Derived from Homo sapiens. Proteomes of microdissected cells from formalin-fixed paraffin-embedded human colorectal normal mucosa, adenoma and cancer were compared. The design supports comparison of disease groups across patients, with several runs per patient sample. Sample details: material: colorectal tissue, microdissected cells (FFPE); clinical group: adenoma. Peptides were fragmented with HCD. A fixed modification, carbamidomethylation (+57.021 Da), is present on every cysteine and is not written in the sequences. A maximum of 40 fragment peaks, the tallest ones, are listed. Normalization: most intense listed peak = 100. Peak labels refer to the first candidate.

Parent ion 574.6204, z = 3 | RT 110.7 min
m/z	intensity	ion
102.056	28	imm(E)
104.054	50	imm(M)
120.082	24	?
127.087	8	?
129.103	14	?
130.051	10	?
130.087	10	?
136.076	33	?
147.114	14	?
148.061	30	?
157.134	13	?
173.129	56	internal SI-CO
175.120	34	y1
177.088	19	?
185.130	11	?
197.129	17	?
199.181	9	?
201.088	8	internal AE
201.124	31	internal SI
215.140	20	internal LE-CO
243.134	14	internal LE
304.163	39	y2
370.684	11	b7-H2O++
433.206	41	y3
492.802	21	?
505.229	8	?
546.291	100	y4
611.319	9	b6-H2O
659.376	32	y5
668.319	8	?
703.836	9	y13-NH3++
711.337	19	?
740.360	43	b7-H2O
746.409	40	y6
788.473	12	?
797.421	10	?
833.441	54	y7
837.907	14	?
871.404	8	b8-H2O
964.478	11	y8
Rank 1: [Acetyl]-QKTGTAEMSSILEER
Probability correct: 99%
Matched intensity: 68% | Bonds covered: 8 of 14 | From protein: ATP synthase F(1) complex subunit alpha, mitochondrial (ATP5F1A, P25705) | Protein's organism: Homo sapiens | Measured neutral mass: 1720.839 Da | Residues the ladder does not order: Q1-E7